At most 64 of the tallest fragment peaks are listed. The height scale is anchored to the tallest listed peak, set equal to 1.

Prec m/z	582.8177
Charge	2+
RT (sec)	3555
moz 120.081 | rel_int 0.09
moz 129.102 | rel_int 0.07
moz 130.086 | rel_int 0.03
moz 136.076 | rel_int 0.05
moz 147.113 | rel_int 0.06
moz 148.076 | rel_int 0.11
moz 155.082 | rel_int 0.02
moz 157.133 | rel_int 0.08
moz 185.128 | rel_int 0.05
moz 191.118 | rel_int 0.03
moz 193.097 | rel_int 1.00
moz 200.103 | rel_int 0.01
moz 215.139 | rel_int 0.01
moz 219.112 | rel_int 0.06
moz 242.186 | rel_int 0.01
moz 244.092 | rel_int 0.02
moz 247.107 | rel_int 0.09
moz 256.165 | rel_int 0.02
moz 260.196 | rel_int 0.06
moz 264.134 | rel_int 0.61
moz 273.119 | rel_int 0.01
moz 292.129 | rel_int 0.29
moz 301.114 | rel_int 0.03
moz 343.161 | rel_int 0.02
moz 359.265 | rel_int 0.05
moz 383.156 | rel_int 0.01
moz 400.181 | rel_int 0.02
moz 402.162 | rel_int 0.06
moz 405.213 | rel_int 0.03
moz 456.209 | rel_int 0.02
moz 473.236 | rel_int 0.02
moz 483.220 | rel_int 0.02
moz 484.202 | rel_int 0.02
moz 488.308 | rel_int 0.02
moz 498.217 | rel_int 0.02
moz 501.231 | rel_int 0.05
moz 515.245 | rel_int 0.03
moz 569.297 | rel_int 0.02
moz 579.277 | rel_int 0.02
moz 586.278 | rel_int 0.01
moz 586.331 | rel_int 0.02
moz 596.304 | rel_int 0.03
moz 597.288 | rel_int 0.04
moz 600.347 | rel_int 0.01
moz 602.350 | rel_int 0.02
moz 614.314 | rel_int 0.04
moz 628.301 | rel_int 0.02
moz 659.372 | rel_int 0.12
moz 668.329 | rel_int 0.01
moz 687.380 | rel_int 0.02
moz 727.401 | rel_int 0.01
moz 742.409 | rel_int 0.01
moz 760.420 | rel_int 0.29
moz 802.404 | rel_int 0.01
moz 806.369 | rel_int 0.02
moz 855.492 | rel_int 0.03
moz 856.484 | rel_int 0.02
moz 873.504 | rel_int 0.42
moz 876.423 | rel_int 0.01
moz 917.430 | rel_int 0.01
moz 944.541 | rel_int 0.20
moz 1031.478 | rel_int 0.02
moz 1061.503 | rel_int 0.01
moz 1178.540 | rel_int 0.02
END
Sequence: [Carbamidomethyl]-YALTGNEVLK, probability 0.80
Precursor neutral mass: 1163.621 Da
Labelled peaks:
a1 193.097
a2 264.134
y8 873.504
b2 292.129
y7 760.420
y9 944.541
y6 659.372
int(AL-CO) 157.133
y1-H2O 129.102
y1 147.113
int(TGNE) 402.162
y2 260.196
imm. Y 136.076
y3 359.265
int(AL) 185.128
int(GNE) 301.114
y1-NH3 130.086
b3 405.213
y8-H2O 855.492
int(GNEV) 400.181
y5 602.350
b7 806.369
y4 488.308
int(NEV) 343.161
y8-NH3 856.484
int(NE) 244.092
int(TGN) 273.119
int(LT) 215.139
y7-H2O 742.409
y2-H2O 242.186

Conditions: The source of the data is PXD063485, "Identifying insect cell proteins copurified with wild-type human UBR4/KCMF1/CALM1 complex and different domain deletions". Derived from Trichoplusia ni. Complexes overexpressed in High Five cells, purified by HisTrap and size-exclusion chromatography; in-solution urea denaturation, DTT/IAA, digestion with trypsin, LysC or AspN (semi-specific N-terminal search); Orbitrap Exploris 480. Recorded for this sample: strain: High Five cells; material: purified recombinant human UBR4/KCMF1/CALM1 complex with copurified insect proteins; extract: HisTrap affinity and size-exclusion purification. The proteins had been digested by trypsin. The spectra come from Orbitrap Exploris 480, and fragmentation was by HCD.